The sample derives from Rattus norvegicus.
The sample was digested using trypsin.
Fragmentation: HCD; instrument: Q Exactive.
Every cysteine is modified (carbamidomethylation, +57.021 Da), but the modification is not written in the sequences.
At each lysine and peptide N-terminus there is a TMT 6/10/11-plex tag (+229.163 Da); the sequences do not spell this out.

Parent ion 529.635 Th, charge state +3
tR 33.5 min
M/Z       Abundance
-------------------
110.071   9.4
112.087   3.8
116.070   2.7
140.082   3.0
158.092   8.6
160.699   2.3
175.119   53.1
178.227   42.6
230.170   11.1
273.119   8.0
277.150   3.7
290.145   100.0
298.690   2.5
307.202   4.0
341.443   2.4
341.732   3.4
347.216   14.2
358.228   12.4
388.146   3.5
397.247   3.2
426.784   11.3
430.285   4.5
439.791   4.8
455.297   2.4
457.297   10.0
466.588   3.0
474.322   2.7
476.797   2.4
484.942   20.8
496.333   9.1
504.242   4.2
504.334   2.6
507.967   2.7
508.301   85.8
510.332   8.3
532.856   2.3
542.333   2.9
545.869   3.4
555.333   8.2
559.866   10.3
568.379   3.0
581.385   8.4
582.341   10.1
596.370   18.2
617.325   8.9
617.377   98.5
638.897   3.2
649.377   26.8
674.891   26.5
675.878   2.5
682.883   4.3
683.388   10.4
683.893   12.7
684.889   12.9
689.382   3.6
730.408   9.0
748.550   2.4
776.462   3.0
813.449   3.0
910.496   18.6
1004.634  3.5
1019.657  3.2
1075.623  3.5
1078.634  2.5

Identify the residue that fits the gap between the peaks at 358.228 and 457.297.
Peak-to-peak difference 99.069; matches valine (V), residue mass 99.068.

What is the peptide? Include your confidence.
QVRPM[+15.9949]LLVDDR
Match confidence: 0.99

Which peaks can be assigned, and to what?
175.119 (y1+) | 290.145 (y2+) | 504.242 (y4+) | 617.325 (y5+) | 730.408 (y6+) | 358.228 (b1+) | 457.297 (b2+) | 307.202 (b3++) | 542.333 (b7++) | 649.377 (b9++) | 158.092 (y1-NH3+) | 273.119 (y2-NH3+) | 388.146 (y3-NH3+) | 813.449 (y7-CH4SO+) | 910.496 (y8-CH4SO+) | 596.370 (b3-NH3+) | 298.690 (b3-NH3++) | 347.216 (b4-NH3++) | 1019.657 (b7-CH4SO+) | 508.301 (prec-CH4SO+++) | 112.087 (imm. R-NH3) | 230.170 (intact tag)

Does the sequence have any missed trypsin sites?
No, none.

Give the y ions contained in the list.
y1, y2, y4, y5 and y6.

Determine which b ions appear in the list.
b1, b2, b3, b7 and b9.

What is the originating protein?
Haloacid dehalogenase-like hydrolase domain-containing protein 2 (Hdhd2, Q6AYR6), residues 87 to 97; the same sequence is also encoded elsewhere (other genes: 1).